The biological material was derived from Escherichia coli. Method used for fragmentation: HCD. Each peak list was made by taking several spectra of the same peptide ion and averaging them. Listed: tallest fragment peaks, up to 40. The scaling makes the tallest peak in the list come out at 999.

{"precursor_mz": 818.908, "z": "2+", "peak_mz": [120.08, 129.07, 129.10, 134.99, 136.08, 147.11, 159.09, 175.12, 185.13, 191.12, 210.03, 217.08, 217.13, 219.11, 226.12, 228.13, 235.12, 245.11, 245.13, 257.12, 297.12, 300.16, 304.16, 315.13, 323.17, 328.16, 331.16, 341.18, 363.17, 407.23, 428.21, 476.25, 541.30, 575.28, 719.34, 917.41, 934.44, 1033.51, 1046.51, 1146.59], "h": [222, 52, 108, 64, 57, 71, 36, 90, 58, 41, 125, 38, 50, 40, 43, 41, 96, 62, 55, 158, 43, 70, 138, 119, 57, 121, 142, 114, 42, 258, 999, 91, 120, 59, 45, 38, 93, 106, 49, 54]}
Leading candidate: GAQAYLVNTGWNGTGK (very strong, 99%)
Modifications: none
Molecular formula: C72H109N21O23
Bond coverage: 9 of 15
Order not fixed by the main ion series: G1-A2, N8-T9, G10-W11, N12-G15
Fragment assignments:
ion	m/z
y(1)+	147.11
y(5)+	476.25
y(7)+	719.34
y(9)+	934.44
y(10)+	1033.51
y(11)+	1146.59
b(2)+	129.07
b(3)+	257.12
b(4)+	328.16
y(1)-H2O+	129.10
y(9)-NH3+	917.41
internal QAY	363.17
imm Y	136.08
imm W	159.09